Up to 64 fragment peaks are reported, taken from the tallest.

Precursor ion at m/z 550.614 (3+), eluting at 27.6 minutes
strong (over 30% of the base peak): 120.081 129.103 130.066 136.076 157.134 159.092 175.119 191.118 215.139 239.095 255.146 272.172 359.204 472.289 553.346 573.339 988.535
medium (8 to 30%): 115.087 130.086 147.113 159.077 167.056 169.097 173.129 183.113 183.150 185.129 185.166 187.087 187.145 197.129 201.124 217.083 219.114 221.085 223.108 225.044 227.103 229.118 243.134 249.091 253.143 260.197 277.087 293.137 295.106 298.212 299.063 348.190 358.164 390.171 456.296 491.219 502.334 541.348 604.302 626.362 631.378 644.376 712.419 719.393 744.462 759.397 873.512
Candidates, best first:
#1 LTM[+15.9949]EIWTDATISPR: 99%
Formula: C72H116N18O24S | Bonds covered: 10 of 13 | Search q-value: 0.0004 | Protein match: DNA-directed RNA polymerase subunit alpha (rpoA, A0A0K2G9L2) | Protein positions: 199-212 | Observed mass: 1648.820 Da | Order taken from the database: L1-T2, M3-E4, W6-T7
Identified fragments: immonium W (159.092) | y1 (175.119) | y4 (472.289) | y3 (359.204) | y5 (573.339) | y2-NH3 (255.146) | b2 (215.139) | y2 (272.172) | y6 (644.376) | b4 (491.219) | y7 (759.397) | a2 (187.145) | b2-H2O (197.129) | y6-H2O (626.362) | int(M[+15.9949]EI) (390.171) | b5 (604.302)

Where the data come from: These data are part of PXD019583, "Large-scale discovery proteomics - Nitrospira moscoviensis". The analysed material came from Nitrospira moscoviensis. Sample conditions: strain: M-1; genome: NZ_CP011801.1; material: cells; medium: NOB mineral salts medium with nitrite; setting: membrane bioreactor, steady state; extract: membrane protein fraction (DDM solubilised). Proteins were proteolysed with trypsin. Tandem mass spectra were obtained on Q Exactive.